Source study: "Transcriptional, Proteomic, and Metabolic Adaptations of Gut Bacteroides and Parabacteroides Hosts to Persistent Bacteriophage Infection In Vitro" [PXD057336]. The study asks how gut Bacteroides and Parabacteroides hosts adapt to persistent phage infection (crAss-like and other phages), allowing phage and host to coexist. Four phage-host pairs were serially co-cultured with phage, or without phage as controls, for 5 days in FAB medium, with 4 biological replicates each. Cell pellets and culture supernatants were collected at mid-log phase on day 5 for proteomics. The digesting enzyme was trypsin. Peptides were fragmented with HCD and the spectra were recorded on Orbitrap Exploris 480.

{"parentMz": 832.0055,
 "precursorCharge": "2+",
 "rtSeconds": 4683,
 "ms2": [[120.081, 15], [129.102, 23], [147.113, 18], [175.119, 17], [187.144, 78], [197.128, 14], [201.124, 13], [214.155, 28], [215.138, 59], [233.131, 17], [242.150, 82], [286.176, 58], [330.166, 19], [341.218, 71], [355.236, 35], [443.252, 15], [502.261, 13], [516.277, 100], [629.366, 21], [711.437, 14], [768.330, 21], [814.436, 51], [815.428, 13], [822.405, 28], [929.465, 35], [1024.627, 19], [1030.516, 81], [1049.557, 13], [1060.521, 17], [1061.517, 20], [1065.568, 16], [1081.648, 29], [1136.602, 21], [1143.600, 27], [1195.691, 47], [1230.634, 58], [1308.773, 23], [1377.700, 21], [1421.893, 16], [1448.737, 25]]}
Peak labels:
ion	m/z
y1	175.119
a2	214.155
b2	242.150
internal IIN	341.218
b3	355.236
y13++	711.437
y9	1024.627
y10	1081.648
y11	1195.691
y12	1308.773
First choice: IQIINGPNINLLGKR
Certainty: moderate, 65%
Other candidates: IQIINGPNLNLLGKR, very low, 20%
These differ only by I and L, which have the same mass.
Precursor neutral mass: 1661.996 Da
Probably mixed in: TIAFSITDGQLPSNAK (2+), giving y1 147.113, b2 215.138, b3 286.176, y5 516.277, y6 629.366, y8 814.436, y9 929.465, y10 1030.516, y11 1143.600, y12 1230.634, y13 1377.700, y14 1448.737